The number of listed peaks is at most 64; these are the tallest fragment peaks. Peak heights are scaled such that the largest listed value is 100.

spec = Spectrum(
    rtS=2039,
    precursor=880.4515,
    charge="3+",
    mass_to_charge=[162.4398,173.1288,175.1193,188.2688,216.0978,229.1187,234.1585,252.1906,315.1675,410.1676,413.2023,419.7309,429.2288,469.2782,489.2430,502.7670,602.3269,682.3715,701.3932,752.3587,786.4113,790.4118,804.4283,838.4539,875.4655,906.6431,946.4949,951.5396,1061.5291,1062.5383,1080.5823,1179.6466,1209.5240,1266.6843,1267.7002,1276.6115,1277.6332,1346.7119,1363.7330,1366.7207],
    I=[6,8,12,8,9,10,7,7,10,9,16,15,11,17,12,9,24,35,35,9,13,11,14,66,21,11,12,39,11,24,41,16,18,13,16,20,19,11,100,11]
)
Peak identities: {"y(1)+ +R": 175.12, "y(4)+ +QGE": 489.24, "y(5)+ +L": 602.33, "y(6)+ +V": 701.39, "y(7)+ +H": 838.45, "y(7)++": 419.73, "y(8)+ +I": 951.54, "y(9)+ +E": 1080.58, "y(10)+ +V": 1179.65, "y(11)+ +S": 1266.68, "y(12)+ +P": 1363.73, "y(12)++": 682.37, "b(4)+": 469.28, "b(7)+ +FST": 804.43, "b(8)+ +A": 875.47, "b(9)+ +A": 946.49, "b(10)+ +D": 1061.53, "b(12)+ +SQ": 1276.61, "y(12)-NH3+": 1346.71, "b(7)-H2O+": 786.41, "b(8)-H2O++": 429.23, "internal-SQ": 216.10, "internal-VE": 229.12, "internal-SQV": 315.17, "internal-PSVE": 413.20}
First choice: (+26)-KSQVFSTAADSQPSVEIHVLQGER
Certainty: 85%
Close rivals: none close
PTMs: an acetaldehyde adduct on the N-terminus; Calculated mass: 2638.3351 Da; Precursor mass error: -0.9 ppm; Explained intensity: 77%; Bonds covered: 15 of 23; Protein: Chaperone protein DnaK (dnaK, A5FGL1); Protein positions: 416-439; Protein's organism: Flavobacterium johnsoniae

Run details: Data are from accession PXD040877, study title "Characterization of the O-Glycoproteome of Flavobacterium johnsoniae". organism=Flavobacterium johnsoniae UW101. Experimental condition: strain: UW101; extract: SDS-PAGE gel bands, trypsin digest. Protein digestion was performed with trypsin. Instrument for these spectra: Orbitrap Fusion Lumos.